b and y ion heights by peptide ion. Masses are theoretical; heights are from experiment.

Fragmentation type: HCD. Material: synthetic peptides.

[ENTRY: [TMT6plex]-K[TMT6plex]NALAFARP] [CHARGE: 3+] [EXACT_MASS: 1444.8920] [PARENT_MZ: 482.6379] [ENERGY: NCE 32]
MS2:
116.071, 42 y1
272.172, 7 y2
294.218, 35 b1^2
351.239, 26 b2^2
386.758, 42 b3^2
443.300, 51 b4^2
478.818, 100 b5^2
490.277, 14 y4
552.352, 79 b6^2
561.314, 28 y5
587.871, 49 b7^2
674.398, 21 y6
745.436, 19 y7
859.478, 16 y8
$$$$

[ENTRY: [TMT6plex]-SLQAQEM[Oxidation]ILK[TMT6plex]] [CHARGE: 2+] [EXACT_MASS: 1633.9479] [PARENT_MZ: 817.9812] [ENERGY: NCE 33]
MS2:
317.202, 53 b1
376.276, 100 y1
430.286, 65 b2
489.360, 47 y2
558.345, 65 b3
602.444, 18 y3
629.382, 35 b4
749.479, 6 y4
757.441, 35 b5
878.522, 6 y5
886.483, 29 b6
1033.519, 6 b7
1077.618, 6 y7
$$$$

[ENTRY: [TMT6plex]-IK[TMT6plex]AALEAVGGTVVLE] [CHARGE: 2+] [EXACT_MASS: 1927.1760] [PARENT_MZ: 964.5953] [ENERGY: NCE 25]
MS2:
261.145, 3 y2
360.213, 2 y3
459.281, 1 y4
578.379, 3 b7^2
627.913, 12 b8^2
656.424, 4 b9^2
674.372, 2 y7
684.934, 5 b10^2
735.458, 32 b11^2
773.440, 1 y8
784.992, 48 b12^2
834.527, 100 b13^2
891.069, 37 b14^2
1084.713, 2 b6
1155.750, 3 b7
1254.819, 7 b8
1311.840, 2 b9
1368.861, 1 b10
1469.909, 2 b11
1568.978, 2 b12
$$$$

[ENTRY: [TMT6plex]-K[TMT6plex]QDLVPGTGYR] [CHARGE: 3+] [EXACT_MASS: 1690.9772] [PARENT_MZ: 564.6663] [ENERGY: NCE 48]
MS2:
175.119, 20 y1
294.218, 4 b1^2
338.182, 2 y2
358.247, 5 b2^2
395.204, 3 y3
415.760, 100 b3^2
472.302, 11 b4^2
496.251, 2 y4
521.837, 4 b5^2
553.273, 6 y5
587.428, 2 b1
650.326, 15 y6
749.394, 2 y7
830.514, 7 b3
862.478, 5 y8
943.598, 1 b4
$$$$

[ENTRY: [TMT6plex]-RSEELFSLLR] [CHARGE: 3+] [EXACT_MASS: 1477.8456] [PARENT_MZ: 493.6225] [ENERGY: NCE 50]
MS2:
175.119, 100 y1
193.639, 21 b1^2
237.155, 8 b2^2
288.203, 8 y2
301.677, 32 b3^2
366.198, 64 b4^2
386.271, 5 b1
401.287, 7 y3
422.740, 17 b5^2
473.303, 3 b2
488.319, 21 y4
496.274, 8 b6^2
539.790, 2 b7^2
602.346, 5 b3
635.388, 11 y5
731.389, 11 b4
748.472, 3 y6
844.473, 4 b5
877.514, 1 y7
991.541, 1 b6
$$$$

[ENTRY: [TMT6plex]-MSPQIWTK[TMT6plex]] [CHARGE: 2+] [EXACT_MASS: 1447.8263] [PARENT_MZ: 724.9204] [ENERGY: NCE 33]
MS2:
361.211, 85 b1
376.276, 52 y1
448.243, 100 b2
477.323, 60 y2
501.303, 5 y6^2
544.819, 3 y7^2
663.403, 82 y3
673.354, 44 b4
776.487, 26 y4
786.438, 42 b5
904.545, 6 y5
972.517, 14 b6
1001.598, 52 y6
1073.565, 7 b7
1088.630, 27 y7
$$$$

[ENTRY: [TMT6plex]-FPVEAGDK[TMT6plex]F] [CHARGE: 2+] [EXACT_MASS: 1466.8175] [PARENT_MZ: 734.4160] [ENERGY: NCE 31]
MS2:
377.239, 100 b1
474.291, 5 b2
523.344, 56 y2
546.300, 7 y8^2
573.360, 8 b3
638.371, 4 y3
651.877, 8 b8^2
695.393, 13 y4
702.402, 15 b4
766.430, 20 y5
773.440, 5 b5
830.461, 1 b6
895.472, 13 y6
945.488, 22 b7
994.541, 5 y7
1091.593, 73 y8
$$$$

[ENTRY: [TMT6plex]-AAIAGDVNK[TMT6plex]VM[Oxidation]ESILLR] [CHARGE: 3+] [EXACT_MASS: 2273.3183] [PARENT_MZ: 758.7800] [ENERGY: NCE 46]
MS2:
175.119, 75 y1
288.203, 11 y2
301.207, 77 b1
372.244, 100 b2
401.287, 7 y3
485.328, 48 b3
514.371, 8 y4
556.366, 22 b4
601.403, 19 y5
613.387, 9 b5
649.895, 13 b9^2
699.429, 9 b10^2
728.414, 43 b6
730.446, 11 y6
827.482, 7 b7
941.525, 7 b8
$$$$

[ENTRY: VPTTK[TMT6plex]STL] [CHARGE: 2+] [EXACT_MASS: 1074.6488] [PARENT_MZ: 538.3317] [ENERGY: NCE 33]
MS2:
132.102, 2 y1
197.128, 10 b2
233.150, 3 y2
298.176, 3 b3
378.744, 7 b5^2
422.260, 4 b6^2
440.271, 3 y6^2
472.784, 2 b7^2
488.797, 100 y7^2
677.440, 9 y4
756.482, 2 b5
778.487, 21 y5
879.535, 30 y6
976.588, 10 y7
$$$$

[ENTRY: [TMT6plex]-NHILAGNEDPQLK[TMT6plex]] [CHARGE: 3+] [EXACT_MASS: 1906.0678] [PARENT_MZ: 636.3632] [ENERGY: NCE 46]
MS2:
241.140, 11 b2^2
297.682, 9 b3^2
344.213, 38 b1
354.224, 4 b4^2
376.276, 32 y1
389.742, 1 b5^2
481.272, 100 b2
489.360, 26 y2
594.356, 22 b3
617.418, 9 y3
707.440, 7 b4
714.471, 13 y4
778.477, 2 b5
$$$$